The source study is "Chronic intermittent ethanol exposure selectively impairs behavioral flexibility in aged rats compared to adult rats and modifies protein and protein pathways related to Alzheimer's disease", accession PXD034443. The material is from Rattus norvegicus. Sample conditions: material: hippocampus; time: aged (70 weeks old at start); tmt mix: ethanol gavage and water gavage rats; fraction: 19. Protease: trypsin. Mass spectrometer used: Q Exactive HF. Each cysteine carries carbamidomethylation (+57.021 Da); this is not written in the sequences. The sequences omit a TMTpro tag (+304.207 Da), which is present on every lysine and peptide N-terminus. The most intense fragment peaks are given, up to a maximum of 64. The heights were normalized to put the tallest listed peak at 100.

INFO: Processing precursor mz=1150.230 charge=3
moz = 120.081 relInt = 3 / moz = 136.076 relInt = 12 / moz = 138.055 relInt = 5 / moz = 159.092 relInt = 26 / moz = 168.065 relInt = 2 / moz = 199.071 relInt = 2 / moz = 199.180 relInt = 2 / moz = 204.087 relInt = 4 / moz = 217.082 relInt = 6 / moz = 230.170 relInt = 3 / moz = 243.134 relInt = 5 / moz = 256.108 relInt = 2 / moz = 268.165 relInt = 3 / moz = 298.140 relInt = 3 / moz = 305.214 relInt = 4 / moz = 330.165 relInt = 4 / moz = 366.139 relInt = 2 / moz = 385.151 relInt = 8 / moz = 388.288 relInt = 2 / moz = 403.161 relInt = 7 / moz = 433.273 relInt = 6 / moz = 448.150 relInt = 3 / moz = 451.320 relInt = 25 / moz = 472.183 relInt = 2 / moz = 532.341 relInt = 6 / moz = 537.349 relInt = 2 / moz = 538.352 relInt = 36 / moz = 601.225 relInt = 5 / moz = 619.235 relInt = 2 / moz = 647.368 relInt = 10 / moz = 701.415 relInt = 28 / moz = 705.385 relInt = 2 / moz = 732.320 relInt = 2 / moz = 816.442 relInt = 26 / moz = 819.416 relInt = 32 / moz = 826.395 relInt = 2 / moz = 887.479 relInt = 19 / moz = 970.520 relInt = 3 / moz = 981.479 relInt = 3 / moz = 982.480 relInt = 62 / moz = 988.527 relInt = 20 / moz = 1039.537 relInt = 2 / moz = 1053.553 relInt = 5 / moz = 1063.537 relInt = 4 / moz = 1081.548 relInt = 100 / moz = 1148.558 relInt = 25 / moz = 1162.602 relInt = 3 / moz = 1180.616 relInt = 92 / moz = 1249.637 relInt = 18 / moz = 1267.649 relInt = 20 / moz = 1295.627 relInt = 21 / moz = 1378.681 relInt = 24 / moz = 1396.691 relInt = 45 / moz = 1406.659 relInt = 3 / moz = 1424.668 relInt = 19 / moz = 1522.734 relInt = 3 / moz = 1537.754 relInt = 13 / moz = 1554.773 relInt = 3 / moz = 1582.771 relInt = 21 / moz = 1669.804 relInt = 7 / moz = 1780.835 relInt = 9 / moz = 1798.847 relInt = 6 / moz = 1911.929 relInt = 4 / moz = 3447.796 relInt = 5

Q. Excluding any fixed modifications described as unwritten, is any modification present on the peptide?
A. Modifications to report: none.

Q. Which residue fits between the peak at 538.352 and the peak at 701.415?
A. gap=163.063; residue=tyrosine (Y); residue mass=163.063

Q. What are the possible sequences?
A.
  QVDGDYVVSEWSEIIEFCTADYSK, high, 99%

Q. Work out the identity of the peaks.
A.
451.320	y1
538.352	y2
701.415	y3
816.442	y4
887.479	y5
988.527	y6
1148.558	y7
1295.627	y8
1424.668	y9
1537.754	y10
433.273	b1
532.341	b2
647.368	b3
819.416	b5
982.480	b6
1081.548	b7
1180.616	b8
1267.649	b9
1396.691	b10
1582.771	b11
1669.804	b12
1798.847	b13
1911.929	b14
970.520	y6-H2O
1406.659	y9-H2O
1063.537	b7-H2O
1162.602	b8-H2O
1249.637	b9-H2O
1378.681	b10-H2O
1780.835	b13-H2O
1053.553	a7
1554.773	a11
199.071	int. SE-H2O
217.082	int. SE
243.134	int. EI
330.165	int. SEI
385.151	int. SEW-H2O
403.161	int. SEW
448.150	int. CTAD
120.081	imm(F)
136.076	imm(Y)
159.092	imm(W)
305.214	tag ion

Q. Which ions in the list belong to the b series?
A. b1, b2, b3, b5, b6, b7, b8, b9, b10, b11, b12, b13 and b14.

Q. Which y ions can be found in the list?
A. y1, y2, y3, y4, y5, y6, y7, y8, y9 and y10.

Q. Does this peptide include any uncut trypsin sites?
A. None present.

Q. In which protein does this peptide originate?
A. Phytanoyl-CoA hydroxylase-interacting protein-like (Phyhipl, Q6AYN4), residues 139 to 162; it is shared, with other genes numbering 1.